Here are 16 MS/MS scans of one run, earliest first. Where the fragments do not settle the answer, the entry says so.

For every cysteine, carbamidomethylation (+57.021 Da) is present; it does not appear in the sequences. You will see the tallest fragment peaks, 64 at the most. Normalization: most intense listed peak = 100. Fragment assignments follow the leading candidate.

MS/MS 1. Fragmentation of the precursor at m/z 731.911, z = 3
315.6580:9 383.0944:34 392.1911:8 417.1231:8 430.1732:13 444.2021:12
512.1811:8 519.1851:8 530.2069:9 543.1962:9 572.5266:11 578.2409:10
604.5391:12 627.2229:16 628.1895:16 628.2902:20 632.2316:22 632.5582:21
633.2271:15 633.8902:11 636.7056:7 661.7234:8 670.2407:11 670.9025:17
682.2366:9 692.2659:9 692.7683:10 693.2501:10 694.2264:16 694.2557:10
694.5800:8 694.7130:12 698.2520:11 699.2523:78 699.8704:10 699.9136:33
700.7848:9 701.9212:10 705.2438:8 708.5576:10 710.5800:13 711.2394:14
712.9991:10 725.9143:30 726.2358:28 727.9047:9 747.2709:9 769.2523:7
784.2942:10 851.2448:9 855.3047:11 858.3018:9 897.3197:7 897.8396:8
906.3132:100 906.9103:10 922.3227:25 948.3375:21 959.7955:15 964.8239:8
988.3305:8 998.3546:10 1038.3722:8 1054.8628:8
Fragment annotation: b3 (383.0944) | DDDA internal (417.1231) | y4-H2O (444.2021) | y9++ (519.1851) | b10-H3PO4++ (530.2069) | b11-NH3++ (628.1895) | b11++ (636.7056) | y6 (692.2659) | b12++ (694.2264) | y12++ (698.2520) | parent-H3PO4+++ (699.2523) | parent-CH4SO+++ (710.5800) | parent-H2O+++ (725.9143) | parent-NH3+++ (726.2358) | y14++ (784.2942) | y16-H2O++ (897.3197) | y16++ (906.3132) | y8 (922.3227) | y17-NH3++ (948.3375) | b17++ (959.7955)
Candidate: S[+79.9663]NTPM[+15.9949]GDKDDDDDDDADEK
ID confidence: 70%
Other contenders: SNT[+79.9663]PM[+15.9949]GDKDDDDDDDADEK (prob. 20%)
Positional isomers that this scan does not fully resolve.

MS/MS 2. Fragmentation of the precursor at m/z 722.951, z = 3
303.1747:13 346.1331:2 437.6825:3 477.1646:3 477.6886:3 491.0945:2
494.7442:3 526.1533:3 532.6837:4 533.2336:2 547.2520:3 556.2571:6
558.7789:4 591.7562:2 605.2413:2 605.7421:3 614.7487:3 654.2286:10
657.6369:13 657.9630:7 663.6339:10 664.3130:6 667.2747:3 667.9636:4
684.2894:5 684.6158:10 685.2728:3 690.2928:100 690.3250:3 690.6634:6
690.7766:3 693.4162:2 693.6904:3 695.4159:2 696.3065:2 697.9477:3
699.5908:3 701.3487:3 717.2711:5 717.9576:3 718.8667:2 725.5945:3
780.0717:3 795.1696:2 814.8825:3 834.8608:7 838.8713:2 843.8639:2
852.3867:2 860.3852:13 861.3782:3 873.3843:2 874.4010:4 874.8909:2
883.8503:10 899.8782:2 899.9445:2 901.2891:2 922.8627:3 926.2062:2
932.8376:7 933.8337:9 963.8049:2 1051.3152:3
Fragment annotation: y2 (303.1747) | b7-H3PO4++ (477.1646) | b3 (491.0945) | y8++ (494.7442) | b7++ (526.1533) | y4 (533.2336) | y9++ (558.7789) | b9-H3PO4++ (605.2413) | b9-H3PO4++ isotope (605.7421) | b9++ (654.2286) | parent-H3PO4+++ (690.2928) | parent-NH3+++ (717.2711) | y13++ (838.8713) | y7 (860.3852) | y14-H3PO4++ (873.3843) | b14-H3PO4++ (883.8503) | b14++ (932.8376) | b7 (1051.3152)
Candidate: S[+79.9663]RS[+79.9663]CREDQKPVMDDQR
ID confidence: 90%
Modified residues: phosphorylation on S1 and phosphorylation on S3 | Monoisotopic mass: 2165.8385 Da | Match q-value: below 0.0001

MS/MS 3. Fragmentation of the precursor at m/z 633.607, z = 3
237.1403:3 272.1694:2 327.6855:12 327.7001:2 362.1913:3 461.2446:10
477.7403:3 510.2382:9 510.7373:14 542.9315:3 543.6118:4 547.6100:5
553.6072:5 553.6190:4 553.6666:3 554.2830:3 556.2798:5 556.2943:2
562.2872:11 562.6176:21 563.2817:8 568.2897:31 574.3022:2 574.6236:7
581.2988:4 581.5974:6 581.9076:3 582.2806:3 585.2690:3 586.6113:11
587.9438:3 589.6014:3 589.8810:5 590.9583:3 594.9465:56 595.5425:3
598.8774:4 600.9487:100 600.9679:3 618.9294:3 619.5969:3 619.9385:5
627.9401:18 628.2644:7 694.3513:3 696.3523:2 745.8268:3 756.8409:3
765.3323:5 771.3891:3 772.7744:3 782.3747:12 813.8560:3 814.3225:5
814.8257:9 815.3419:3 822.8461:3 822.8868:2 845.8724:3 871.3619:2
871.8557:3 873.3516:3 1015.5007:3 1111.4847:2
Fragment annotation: y2 (272.1694) | y5++ (327.6855) | y6-H3PO4++ (362.1913) | y8-H3PO4++ (461.2446) | y8++ (510.2382) | parent-H3PO4+++ (600.9487) | b14-H3PO4++ (765.3323) | b8-H3PO4 (782.3747) | b15-H3PO4++ (813.8560) | b14++ (814.3225) | b14++ isotope (814.8257) | y15++ (871.8557)
Candidate: RPAEATSS[+79.9663]PTS[+79.9663]PERPR
ID confidence: 75%
Other contenders: RPAEATS[+79.9663]SPTS[+79.9663]PERPR (prob. 5%); RPAEAT[+79.9663]SSPTS[+79.9663]PERPR (prob. 5%); another sequence or form (prob. 15%)
Positional isomers that this scan does not fully resolve.

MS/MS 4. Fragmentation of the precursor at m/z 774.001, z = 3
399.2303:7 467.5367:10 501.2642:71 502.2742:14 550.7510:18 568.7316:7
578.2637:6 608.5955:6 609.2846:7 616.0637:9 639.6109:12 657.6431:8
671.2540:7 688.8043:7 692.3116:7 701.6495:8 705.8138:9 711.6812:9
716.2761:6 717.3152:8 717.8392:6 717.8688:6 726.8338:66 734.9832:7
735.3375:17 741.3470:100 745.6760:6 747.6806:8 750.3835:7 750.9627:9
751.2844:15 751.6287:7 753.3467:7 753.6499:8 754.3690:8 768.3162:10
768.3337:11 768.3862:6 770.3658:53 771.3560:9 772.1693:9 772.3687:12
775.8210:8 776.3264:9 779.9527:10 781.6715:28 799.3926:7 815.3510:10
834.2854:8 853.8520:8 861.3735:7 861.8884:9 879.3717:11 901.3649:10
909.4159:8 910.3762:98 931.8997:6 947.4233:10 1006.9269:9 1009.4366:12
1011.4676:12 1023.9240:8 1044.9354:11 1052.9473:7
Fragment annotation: y4 (501.2642) | b9++ (550.7510) | y12++ (688.8043) | b6 (716.2761) | b13-H3PO4++ (726.8338) | parent-H3PO4+++ (741.3470) | y13++ (753.3467) | parent-NH3+++ (768.3337) | y7 (770.3658) | b13++ (775.8210) | b13++ isotope (776.3264) | b7 (815.3510) | b16-H3PO4++ (861.3735) | b16-H2O++ (901.3649) | b16++ (910.3762) | y16++ (931.8997)
Candidate: GDREEEVERPVSS[+79.9663]PGDPEQK
ID confidence: 70%
Other contenders: GDREEEVERPVS[+79.9663]SPGDPEQK (prob. 20%)
Positional isomers that this scan does not fully resolve.

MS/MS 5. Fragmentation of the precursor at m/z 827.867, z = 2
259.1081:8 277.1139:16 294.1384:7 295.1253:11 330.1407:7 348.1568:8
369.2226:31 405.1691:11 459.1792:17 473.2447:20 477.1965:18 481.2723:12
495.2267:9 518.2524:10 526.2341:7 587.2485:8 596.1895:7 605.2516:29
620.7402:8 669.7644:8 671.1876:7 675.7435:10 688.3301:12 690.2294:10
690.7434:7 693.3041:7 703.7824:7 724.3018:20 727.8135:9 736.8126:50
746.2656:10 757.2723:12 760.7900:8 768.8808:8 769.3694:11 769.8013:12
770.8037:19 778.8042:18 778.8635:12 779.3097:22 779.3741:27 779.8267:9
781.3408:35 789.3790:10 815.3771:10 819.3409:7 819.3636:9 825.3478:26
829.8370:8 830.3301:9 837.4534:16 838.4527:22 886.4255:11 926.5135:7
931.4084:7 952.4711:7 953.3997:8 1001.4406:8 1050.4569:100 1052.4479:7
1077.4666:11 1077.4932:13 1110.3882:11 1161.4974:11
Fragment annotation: b3-H2O (330.1407) | b3 (348.1568) | y3 (369.2226) | b4-H2O (459.1792) | b4 (477.1965) | b5-H2O (587.2485) | b5 (605.2516) | y6 (724.3018) | y12++ (727.8135) | parent-H3PO4++ (778.8635) | parent-NH3++ (819.3409) | y7 (825.3478) | b8 (931.4084) | y9-H3PO4 (952.4711) | y8 (953.3997) | y9 (1050.4569) | y10-NH3 (1161.4974)
Candidate: EAFEQPQTSST[+79.9663]PPR
ID confidence: 60%
Other contenders: EAFEQPQTSS[+79.9663]TPPR (prob. 25%); EAFEQPQTS[+79.9663]STPPR (prob. 10%)
Positional isomers that this scan does not fully resolve.

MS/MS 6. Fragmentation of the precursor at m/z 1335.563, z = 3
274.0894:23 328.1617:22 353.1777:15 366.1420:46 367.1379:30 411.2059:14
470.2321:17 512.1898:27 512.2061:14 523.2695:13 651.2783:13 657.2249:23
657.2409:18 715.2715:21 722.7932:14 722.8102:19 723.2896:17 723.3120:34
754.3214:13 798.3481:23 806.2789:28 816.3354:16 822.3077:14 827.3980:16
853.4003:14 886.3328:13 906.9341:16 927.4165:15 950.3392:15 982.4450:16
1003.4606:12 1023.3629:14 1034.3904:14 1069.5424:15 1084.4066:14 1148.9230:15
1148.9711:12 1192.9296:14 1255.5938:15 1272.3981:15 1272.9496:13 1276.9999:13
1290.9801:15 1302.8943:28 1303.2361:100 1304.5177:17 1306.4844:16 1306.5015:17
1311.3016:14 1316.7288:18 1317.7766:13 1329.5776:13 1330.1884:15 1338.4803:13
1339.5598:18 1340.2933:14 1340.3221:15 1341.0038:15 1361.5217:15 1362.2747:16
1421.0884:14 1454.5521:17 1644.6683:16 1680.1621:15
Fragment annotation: b6 (470.2321) | y6 (798.3481) | y13++ (806.2789) | b10 (827.3980) | y19++ (1084.4066) | y20++ (1148.9230) | parent-H3PO4+++ (1302.8943) | parent-H3PO4+++ isotope (1303.2361) | y32-H2O++ (1680.1621)
Candidate: AAAGAQASQAQLGEAAGPASETPAGTES[+79.9663]PHSSAS[+79.9663]PCQEHK
ID confidence: 30%
Other contenders: AAAGAQASQAQLGEAAGPASETPAGTES[+79.9663]PHSS[+79.9663]ASPCQEHK (prob. 5%); AAAGAQASQAQLGEAAGPASETPAGTES[+79.9663]PHS[+79.9663]SASPCQEHK (prob. 5%); AAAGAQASQAQLGEAAGPASETPAGTESPHSS[+79.9663]AS[+79.9663]PCQEHK (prob. 5%); another sequence or form (prob. 55%)
Positional isomers that this scan does not fully resolve.

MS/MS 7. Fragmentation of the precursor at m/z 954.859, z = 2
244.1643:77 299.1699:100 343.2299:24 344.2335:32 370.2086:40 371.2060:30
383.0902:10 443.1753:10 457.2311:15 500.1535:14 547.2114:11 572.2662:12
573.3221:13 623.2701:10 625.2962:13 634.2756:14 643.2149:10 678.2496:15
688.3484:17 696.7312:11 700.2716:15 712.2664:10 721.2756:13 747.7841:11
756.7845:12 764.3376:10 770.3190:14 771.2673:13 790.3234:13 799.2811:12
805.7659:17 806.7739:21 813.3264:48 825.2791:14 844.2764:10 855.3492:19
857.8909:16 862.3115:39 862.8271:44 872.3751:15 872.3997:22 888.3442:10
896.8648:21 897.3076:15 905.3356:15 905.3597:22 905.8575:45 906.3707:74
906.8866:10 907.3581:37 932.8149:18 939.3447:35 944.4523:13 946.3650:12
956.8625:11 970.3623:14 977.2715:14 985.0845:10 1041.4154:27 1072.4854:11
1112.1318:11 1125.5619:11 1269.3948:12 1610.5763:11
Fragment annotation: y2 (244.1643) | b3 (299.1699) | y3 (343.2299) | b4 (370.2086) | b6 (572.2662) | y5 (573.3221) | y6 (688.3484) | y13-H3PO4++ (721.2756) | y14-H3PO4++ (756.7845) | b8-H3PO4 (770.3190) | y14++ (805.7659) | y15-H3PO4++ (813.3264) | y7 (855.3492) | y15++ (862.3115) | y8-H3PO4 (872.3997) | parent-H3PO4++ (905.8575) | b9 (939.3447) | parent-NH3++ (946.3650) | y8 (970.3623) | y9 (1041.4154) | y10-H3PO4 (1072.4854) | y14 (1610.5763)
Candidate: NAIASDS[+79.9663]EADS[+79.9663]DTEVPK
ID confidence: 80%
Other contenders: NAIAS[+79.9663]DSEADS[+79.9663]DTEVPK (prob. 15%)
Positional isomers that this scan does not fully resolve.

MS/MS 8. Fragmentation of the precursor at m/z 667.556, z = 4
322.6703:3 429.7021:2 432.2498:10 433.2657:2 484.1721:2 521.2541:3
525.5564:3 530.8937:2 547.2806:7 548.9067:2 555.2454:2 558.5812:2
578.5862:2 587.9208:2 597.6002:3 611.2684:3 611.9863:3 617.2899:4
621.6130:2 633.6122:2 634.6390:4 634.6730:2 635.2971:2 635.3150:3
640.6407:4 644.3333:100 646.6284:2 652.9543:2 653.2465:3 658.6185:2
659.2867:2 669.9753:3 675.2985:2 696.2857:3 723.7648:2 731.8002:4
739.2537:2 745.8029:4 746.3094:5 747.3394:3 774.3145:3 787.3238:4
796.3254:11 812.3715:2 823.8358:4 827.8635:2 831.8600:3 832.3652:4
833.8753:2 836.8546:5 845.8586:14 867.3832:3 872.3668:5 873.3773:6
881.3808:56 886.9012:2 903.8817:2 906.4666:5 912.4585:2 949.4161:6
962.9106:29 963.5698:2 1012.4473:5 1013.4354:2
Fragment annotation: y6++ (322.6703) | y4 (432.2498) | y5 (547.2806) | b15+++ (587.9208) | y6 (644.3333) | b17+++ (675.2985) | b12++ (745.8029) | b12++ isotope (746.3094) | b13-H2O++ (787.3238) | b13++ (796.3254) | b14-H2O++ (836.8546) | b14++ (845.8586) | b15-H2O++ (872.3668) | b15++ (881.3808) | y8 (906.4666) | b16++ (962.9106) | b17++ (1012.4473)
Candidate: KTHIQDNHDGTY[+79.9663]TVAYVPDVTGR
ID confidence: 85%
Other contenders: another sequence or form (prob. 15%)
Modified residues: phosphorylation on Y12 | Monoisotopic mass: 2666.2126 Da

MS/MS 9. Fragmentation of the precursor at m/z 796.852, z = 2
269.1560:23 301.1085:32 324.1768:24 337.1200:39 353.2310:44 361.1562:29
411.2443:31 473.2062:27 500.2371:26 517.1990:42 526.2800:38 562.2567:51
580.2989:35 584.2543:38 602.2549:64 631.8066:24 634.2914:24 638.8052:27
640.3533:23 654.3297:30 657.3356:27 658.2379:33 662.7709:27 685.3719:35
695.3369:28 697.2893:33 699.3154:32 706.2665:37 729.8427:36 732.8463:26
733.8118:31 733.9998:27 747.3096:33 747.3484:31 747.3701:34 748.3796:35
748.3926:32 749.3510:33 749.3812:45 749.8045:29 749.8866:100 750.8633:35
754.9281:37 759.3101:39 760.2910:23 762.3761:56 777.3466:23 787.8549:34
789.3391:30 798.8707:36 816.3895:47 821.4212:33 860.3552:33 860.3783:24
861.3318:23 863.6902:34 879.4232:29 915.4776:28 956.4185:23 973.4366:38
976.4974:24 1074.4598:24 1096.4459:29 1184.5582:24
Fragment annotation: b3 (361.1562) | y6-H3PO4 (562.2567) | b6-H2O (602.2549) | y7 (759.3101) | y8-H3PO4 (762.3761) | parent-H2O++ (787.8549) | b8-H2O (816.3895) | y8 (860.3552) | b9-H2O (915.4776) | y9-NH3 (956.4185) | y9 (973.4366) | y10-H3PO4 (976.4974)
Candidate: SLCASTLTVSS[+79.9663]GSSR
ID confidence: 35%
Other contenders: SLCASTLTVS[+79.9663]SGSSR (prob. 25%); SLCASTLTVSSGS[+79.9663]SR (prob. 15%); SLCASTLTVSSGSS[+79.9663]R (prob. 15%)
Positional isomers that this scan does not fully resolve.

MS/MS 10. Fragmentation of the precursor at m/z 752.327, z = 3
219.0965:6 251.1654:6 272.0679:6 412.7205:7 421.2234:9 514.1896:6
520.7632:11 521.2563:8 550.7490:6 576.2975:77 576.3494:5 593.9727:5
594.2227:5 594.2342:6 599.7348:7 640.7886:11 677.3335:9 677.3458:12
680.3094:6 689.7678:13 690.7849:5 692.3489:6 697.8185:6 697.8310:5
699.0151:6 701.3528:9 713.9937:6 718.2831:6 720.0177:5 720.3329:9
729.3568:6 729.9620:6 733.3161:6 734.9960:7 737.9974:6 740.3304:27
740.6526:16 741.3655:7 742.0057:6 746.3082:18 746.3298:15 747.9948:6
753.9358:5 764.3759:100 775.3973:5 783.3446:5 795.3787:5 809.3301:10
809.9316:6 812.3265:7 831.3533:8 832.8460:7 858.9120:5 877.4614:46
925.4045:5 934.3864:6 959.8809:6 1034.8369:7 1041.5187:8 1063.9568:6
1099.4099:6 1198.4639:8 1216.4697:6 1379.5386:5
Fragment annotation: y10++ (520.7632) | y6 (576.2975) | b10-NH3++ (599.7348) | b11-H3PO4++ (640.7886) | y7 (677.3458) | y18+++ (680.3094) | b11++ (689.7678) | y19+++ (713.9937) | b12++ (746.3082) | parent-H2O+++ (746.3298) | y8 (764.3759) | b14-H2O++ (831.3533) | y9 (877.4614)
Candidate: DTCYS[+79.9663]PKPSVYLSTPSSASK
ID confidence: 55%
Other contenders: DTCYSPKPS[+79.9663]VYLSTPSSASK (prob. 25%); another sequence or form (prob. 20%)
Positional isomers that this scan does not fully resolve.

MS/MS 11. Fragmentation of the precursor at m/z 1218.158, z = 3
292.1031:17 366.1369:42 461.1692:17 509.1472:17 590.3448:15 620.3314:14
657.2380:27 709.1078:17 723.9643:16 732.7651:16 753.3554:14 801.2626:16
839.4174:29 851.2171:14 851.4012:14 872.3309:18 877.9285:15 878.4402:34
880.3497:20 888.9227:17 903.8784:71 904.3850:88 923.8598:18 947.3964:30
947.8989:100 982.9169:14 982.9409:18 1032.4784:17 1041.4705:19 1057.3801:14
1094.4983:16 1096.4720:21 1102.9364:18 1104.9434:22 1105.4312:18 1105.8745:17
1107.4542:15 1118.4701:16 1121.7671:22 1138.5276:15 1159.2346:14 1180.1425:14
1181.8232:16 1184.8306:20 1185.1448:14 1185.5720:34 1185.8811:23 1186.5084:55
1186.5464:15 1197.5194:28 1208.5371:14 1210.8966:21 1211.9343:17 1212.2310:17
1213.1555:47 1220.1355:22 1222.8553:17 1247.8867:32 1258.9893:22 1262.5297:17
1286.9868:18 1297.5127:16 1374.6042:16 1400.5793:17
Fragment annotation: b16++ (880.3497) | y17++ (903.8784) | y17++ isotope (904.3850) | b17++ (923.8598) | y18++ (947.3964) | y19++ (982.9169) | y21-NH3++ (1096.4720) | y33+++ (1180.1425) | b24++ (1286.9868)
Candidate: NGS[+79.9663]PSLGRDS[+79.9663]PDTMLASPQEEGEGPSSTTESSER
ID confidence: 30%
Other contenders: NGSPS[+79.9663]LGRDS[+79.9663]PDTMLASPQEEGEGPSSTTESSER (prob. 10%); NGS[+79.9663]PS[+79.9663]LGRDSPDTMLASPQEEGEGPSSTTESSER (prob. 5%); another sequence or form (prob. 55%)
Positional isomers that this scan does not fully resolve.

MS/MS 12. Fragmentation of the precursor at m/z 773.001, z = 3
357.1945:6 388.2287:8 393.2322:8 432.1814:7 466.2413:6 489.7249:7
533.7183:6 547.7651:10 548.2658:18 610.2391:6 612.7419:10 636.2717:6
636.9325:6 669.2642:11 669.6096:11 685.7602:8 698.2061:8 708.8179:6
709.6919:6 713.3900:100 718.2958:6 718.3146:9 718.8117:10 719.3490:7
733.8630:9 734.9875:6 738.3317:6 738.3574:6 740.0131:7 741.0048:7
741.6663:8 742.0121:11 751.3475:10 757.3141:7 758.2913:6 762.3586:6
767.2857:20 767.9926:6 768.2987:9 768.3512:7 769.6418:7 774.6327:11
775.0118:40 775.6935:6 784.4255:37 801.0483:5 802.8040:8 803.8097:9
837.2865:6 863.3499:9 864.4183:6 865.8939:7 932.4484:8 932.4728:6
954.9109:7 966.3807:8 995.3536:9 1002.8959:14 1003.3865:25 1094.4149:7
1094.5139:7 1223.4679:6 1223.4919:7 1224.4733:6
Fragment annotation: y6++ (357.1945) | y3 (388.2287) | y8++ (466.2413) | y9++ (547.7651) | y6 (713.3900) | b12-H2O++ (758.2913) | b12++ (767.2857) | y7 (784.4255) | b13++ (802.8040) | b6 (837.2865) | b8 (995.3536) | b9 (1094.4149) | y9 (1094.5139) | b10 (1223.4919)
Candidate: KAY[+79.9663]SFCGTVEYM[+15.9949]APEVVNR
ID confidence: 65%
Other contenders: KAYS[+79.9663]FCGTVEYM[+15.9949]APEVVNR (prob. 20%); another sequence or form (prob. 15%)
Positional isomers that this scan does not fully resolve.

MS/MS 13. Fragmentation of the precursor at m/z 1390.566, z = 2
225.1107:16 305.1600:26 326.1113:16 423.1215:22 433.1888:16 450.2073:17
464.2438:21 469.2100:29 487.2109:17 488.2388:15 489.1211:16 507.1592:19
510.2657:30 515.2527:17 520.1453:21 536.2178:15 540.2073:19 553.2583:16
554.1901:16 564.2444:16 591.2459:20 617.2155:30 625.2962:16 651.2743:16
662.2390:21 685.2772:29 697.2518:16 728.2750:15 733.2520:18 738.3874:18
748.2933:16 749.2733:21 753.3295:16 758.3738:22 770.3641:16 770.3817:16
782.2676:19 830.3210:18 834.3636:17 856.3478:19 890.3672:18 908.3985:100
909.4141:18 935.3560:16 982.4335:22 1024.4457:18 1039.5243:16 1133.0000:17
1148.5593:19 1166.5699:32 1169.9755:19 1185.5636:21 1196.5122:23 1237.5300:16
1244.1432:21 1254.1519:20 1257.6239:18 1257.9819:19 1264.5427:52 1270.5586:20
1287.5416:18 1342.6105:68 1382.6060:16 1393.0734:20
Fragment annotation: b5-H2O (469.2100) | b5 (487.2109) | b6-NH3 (617.2155) | b7-CH4SO (685.2772) | y6 (728.2750) | b7 (749.2733) | y11-H3PO4 (1166.5699) | y11 (1264.5427)
Candidate: SGVDQM[+15.9949]DLFGDM[+15.9949]STPPDLNSPTES[+79.9663]K
ID confidence: 25%
Other contenders: SGVDQM[+15.9949]DLFGDM[+15.9949]STPPDLNS[+79.9663]PTESK (prob. 25%); SGVDQM[+15.9949]DLFGDM[+15.9949]STPPDLNSPT[+79.9663]ESK (prob. 10%); another sequence or form (prob. 40%)
Positional isomers that this scan does not fully resolve.

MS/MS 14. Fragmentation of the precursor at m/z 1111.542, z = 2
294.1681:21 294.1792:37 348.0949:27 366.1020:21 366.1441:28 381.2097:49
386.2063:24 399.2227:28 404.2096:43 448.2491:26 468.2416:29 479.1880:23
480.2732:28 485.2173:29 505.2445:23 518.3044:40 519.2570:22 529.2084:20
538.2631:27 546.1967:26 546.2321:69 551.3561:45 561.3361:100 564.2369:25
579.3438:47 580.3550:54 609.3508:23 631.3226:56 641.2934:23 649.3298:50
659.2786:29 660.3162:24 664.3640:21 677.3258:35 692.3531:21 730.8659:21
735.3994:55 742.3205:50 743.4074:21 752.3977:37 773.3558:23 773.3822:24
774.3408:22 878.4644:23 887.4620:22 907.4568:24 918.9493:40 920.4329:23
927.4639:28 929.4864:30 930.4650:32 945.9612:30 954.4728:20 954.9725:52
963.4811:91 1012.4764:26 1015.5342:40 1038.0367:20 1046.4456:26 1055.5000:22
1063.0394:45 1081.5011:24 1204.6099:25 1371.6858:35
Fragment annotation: S[+79.9663]PT-H2O internal (348.0949) | S[+79.9663]PT internal (366.1020) | b3 (366.1441) | y4-H2O (386.2063) | PTIS internal (399.2227) | y4 (404.2096) | S[+79.9663]PTI internal (479.1880) | PVCQ internal (485.2173) | CQEQ internal (546.1967) | b5-H2O (546.2321) | b5 (564.2369) | b6-H3PO4 (579.3438) | a6 (649.3298) | b6 (677.3258) | PVCQEQ internal (742.3205) | y14++ (773.3822) | y18-H3PO4++ (963.4811) | y18++ (1012.4764) | y9 (1015.5342) | y12 (1371.6858)
Candidate: VVS[+79.9663]PTISSPVCQEQLIEAGK
ID confidence: 80%
Other contenders: VVSPT[+79.9663]ISSPVCQEQLIEAGK (prob. 10%)
Positional isomers that this scan does not fully resolve.

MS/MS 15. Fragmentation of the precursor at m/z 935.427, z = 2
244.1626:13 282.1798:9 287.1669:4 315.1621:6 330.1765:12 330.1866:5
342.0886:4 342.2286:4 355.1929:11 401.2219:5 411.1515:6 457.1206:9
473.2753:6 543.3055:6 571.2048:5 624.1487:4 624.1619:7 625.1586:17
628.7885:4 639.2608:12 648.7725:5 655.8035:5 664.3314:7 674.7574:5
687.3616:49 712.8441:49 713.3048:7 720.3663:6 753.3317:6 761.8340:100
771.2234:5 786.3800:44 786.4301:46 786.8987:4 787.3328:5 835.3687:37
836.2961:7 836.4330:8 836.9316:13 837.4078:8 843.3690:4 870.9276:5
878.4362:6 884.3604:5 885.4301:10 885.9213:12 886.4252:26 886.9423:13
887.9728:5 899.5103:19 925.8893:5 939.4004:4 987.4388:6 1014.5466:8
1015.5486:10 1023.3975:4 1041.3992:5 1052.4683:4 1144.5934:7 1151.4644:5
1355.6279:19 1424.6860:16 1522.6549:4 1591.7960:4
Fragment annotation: y2 (244.1626) | VSGA internal (315.1621) | b3-H2O (330.1765) | y3-H2O (355.1929) | y5 (543.3055) | PS[+79.9663]DED internal (624.1487) | y7 (687.3616) | y14-H3PO4++ (712.8441) | y13++ (713.3048) | y14-NH3++ (753.3317) | y14++ (761.8340) | y15-H3PO4++ (786.3800) | y8 (786.4301) | y15++ (835.3687) | parent-H3PO4++ (886.4252) | y9 (899.5103) | y10 (1014.5466) | y10 isotope (1015.5486) | y14-H3PO4 (1424.6860) | y14 (1522.6549)
Candidate: VTFPS[+79.9663]DEDIVSGAVEPK
ID confidence: 99%
Modified residues: phosphorylation on S5 | Monoisotopic mass: 1868.8445 Da

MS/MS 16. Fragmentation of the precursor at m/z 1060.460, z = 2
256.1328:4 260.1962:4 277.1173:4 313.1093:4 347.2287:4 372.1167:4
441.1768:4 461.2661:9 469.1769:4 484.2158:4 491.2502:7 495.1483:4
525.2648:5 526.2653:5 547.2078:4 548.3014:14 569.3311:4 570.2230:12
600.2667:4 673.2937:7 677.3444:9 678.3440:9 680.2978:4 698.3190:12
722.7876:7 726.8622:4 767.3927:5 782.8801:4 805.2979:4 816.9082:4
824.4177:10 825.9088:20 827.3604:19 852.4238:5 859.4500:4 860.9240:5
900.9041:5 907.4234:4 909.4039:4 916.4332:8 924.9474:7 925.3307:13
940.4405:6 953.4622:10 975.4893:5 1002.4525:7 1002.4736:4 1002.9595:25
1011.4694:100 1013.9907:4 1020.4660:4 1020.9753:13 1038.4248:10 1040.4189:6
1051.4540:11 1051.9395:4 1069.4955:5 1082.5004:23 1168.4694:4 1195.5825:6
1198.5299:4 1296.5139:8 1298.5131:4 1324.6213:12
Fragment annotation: y2 (260.1962) | EF internal (277.1173) | y3 (347.2287) | b3-H3PO4 (372.1167) | y4 (461.2661) | b4-H3PO4 (469.1769) | ES[+79.9663]PT internal (495.1483) | y5 (548.3014) | PTKEI internal (569.3311) | b5-H3PO4 (570.2230) | b11-H3PO4++ (673.2937) | y6 (677.3444) | b6-H3PO4 (698.3190) | y12++ (726.8622) | y14-H2O++ (816.9082) | y7 (824.4177) | y14++ (825.9088) | b7-H3PO4 (827.3604) | y15-NH3++ (900.9041) | y15++ (909.4039) | y16-H3PO4++ (924.9474) | b7 (925.3307) | b8-H3PO4 (940.4405) | y8 (953.4622) | parent-H3PO4++ (1011.4694) | b8 (1038.4248) | parent-H2O++ (1051.4540) | parent-NH3++ (1051.9395) | b9-H3PO4 (1069.4955) | y9 (1082.5004) | y10 (1195.5825) | b10-H3PO4 (1198.5299) | b10 (1296.5139) | y11 (1324.6213)
Candidate: [+42.0106]-MES[+79.9663]PTKEIEEFESNSLK
ID confidence: 95%
Modified residues: acetylation on the N-terminus and phosphorylation on S3 | Monoisotopic mass: 2118.9068 Da | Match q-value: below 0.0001

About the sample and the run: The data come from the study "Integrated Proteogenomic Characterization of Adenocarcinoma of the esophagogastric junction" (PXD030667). Sample organism: Homo sapiens. Proteins were cut into peptides with trypsin. Measurements were performed with autoflex as the instrument.